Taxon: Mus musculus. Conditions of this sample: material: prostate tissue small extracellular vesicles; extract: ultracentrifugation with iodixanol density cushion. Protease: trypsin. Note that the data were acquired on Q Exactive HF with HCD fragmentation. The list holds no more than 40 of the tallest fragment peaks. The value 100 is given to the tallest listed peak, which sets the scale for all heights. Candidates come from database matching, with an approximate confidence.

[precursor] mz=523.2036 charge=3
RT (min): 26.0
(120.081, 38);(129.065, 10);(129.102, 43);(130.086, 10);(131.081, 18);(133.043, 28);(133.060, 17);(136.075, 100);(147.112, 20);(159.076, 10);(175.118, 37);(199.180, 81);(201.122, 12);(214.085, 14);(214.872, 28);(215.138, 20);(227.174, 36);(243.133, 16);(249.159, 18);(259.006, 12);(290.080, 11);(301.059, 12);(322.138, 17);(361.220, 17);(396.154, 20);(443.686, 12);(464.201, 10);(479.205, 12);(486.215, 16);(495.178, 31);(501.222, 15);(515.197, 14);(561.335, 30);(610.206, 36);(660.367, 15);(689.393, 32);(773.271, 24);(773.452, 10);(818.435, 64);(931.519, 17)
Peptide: SAYIEC[Carbamidomethyl]AYDC[Carbamidomethyl]C[Carbamidomethyl]R (0.99)
Matched intensity: 31%; Backbone bonds with an ion: 6 of 11; Peptide ends: one end was not made by the enzyme
Ion assignments:
a2+ 131.081
immonium C(cam) 133.043
immonium Y 136.075
b2+ 159.076
y1+ 175.118
b3+ 322.138
y3+ 495.178
y4+ 610.206
y5+ 773.271